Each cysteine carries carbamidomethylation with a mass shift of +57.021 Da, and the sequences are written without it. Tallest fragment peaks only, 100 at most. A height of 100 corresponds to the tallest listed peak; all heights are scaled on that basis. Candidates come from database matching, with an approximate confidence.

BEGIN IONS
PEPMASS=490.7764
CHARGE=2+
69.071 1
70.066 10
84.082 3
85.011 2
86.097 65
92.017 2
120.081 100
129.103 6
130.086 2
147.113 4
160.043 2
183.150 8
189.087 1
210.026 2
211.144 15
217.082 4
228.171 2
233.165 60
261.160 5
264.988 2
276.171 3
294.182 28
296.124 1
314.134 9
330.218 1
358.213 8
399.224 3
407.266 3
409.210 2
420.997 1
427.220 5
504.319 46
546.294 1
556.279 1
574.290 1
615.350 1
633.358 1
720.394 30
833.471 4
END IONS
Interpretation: ESPLLFKF - speculative; ESPLFLKF - speculative
The peaks leave doubt about the order of one residue pair.
Neutral mass: 979.538 Da
What each peak is, taking the likeliest candidate:
ion	m/z
y2	294.182
b2	217.082
b3	314.134
b4	427.220
y2-H2O	276.171
b3-H2O	296.124
b4-H2O	409.210
b7-H2O 2+	399.224
a2	189.087
internal PL-CO	183.150
internal PL	211.144
internal LF-CO	233.165
internal LF	261.160
Imm-P	70.066
Imm-K-NH3	84.082
Imm-L/I	86.097
Imm-F	120.081

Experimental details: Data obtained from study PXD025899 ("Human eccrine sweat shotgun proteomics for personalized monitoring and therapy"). The sample was prepared from Homo sapiens. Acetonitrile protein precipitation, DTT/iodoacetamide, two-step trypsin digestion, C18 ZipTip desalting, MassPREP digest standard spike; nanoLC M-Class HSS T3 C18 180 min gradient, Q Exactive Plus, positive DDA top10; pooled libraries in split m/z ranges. Conditions of this sample: material: eccrine sweat; clinical group: healthy. Protease used: trypsin. Measurements were performed with Q Exactive Plus as the instrument. Peaks come from MaxQuant's processed lists, in which most multiply charged fragments are given as 1+.